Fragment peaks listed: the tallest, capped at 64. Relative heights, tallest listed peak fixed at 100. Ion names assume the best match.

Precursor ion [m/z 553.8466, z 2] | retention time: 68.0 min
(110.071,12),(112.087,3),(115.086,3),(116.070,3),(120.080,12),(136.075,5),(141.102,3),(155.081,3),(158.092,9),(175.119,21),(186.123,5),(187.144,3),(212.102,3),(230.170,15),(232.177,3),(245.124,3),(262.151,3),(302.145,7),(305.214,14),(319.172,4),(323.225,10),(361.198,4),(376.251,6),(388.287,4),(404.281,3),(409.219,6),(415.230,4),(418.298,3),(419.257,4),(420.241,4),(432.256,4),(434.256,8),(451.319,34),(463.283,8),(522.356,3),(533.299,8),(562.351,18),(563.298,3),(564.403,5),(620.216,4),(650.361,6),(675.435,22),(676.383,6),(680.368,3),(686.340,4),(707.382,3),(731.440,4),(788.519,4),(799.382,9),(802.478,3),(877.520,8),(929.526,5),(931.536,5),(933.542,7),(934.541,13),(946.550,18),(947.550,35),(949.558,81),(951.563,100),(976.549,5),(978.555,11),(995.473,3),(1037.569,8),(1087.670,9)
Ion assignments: 175.119 (y1 +R), 262.151 (y2 +S), 319.172 (y3 +G), 432.256 (y4 +L), 731.440 (y7 +SVL), 376.251 (b1 +(tmtpro)-A), 463.283 (b2 +S), 562.351 (b3 +V), 675.435 (b4 +L), 788.519 (b5 +L), 158.092 (y1-NH3), 245.124 (y2-NH3), 302.145 (y3-NH3), 415.230 (y4-NH3), 112.087 (Imm-R-NH3), 305.214 (tag ion)
Best match: (tmtpro)-ASVLLGSR
ID confidence: 0.99
Mods: a TMTpro tag on the N-terminus | Chemical formula: C42[13C]7H88N12[15N]2O14 | Error: +0.6 ppm | Share of listed intensity explained: 21% | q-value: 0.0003 | Source protein: Nuclear pore complex protein Nup93 (Nup93, Q8BJ71) | Taxon: Mus musculus | Precursor neutral mass: 1105.679 Da | Order taken from the database: none

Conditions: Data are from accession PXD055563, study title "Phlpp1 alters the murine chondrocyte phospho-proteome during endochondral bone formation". This sample is of Mus musculus origin. Experimental condition: material: chondrocytes; extract: total protein (unenriched); fraction: 02. The protease here was trypsin. Data were collected on Orbitrap Fusion Lumos.